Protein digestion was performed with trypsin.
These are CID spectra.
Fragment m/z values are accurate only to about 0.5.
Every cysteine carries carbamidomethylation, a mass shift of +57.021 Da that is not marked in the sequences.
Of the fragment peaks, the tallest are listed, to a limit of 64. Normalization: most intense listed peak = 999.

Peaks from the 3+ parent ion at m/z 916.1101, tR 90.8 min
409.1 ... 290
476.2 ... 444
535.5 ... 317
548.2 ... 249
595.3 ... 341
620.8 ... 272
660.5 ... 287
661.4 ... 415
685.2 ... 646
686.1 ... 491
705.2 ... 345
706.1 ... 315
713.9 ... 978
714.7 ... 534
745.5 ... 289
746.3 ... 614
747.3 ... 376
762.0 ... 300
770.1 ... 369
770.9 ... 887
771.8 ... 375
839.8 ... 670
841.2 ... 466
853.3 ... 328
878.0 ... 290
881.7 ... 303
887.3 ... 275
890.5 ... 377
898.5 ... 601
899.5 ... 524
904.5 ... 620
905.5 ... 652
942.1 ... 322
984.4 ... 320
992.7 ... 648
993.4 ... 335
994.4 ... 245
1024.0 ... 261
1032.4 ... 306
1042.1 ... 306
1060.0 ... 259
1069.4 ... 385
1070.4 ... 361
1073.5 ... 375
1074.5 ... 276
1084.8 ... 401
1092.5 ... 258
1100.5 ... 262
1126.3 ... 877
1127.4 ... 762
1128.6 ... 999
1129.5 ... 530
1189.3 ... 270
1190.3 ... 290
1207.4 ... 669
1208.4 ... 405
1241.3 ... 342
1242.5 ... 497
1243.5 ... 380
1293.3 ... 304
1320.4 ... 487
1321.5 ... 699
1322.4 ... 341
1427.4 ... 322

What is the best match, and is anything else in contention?
FSEALDTTKTIIWNGPMGVFEFDK, probability 90%

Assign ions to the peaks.
y3 409.1, b5 548.2, y11++ 620.8, b12++ 660.5, y5 685.2, y12++ 713.9, b13-NH3++ 745.5, y13++ 770.1, b15++ 839.8, y7 841.2, b9 993.4, b9 M+1 994.4, y9 1069.4, y19++ 1100.5, y10 1126.3, y10 M+1 1127.4, b11-H2O 1189.3, b11-NH3 1190.3, b11 1207.4, b11 M+1 1208.4, b12 1320.4

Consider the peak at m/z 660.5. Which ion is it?
That peak, m/z 660.5, is b12++: the first 12 residues (FSEALDTTKTII), charge 2+.

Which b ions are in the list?
b5, b9, b11, b12 and b15.

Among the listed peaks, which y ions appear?
y3, y5, y7, y9, y10, y11, y12, y13 and y19.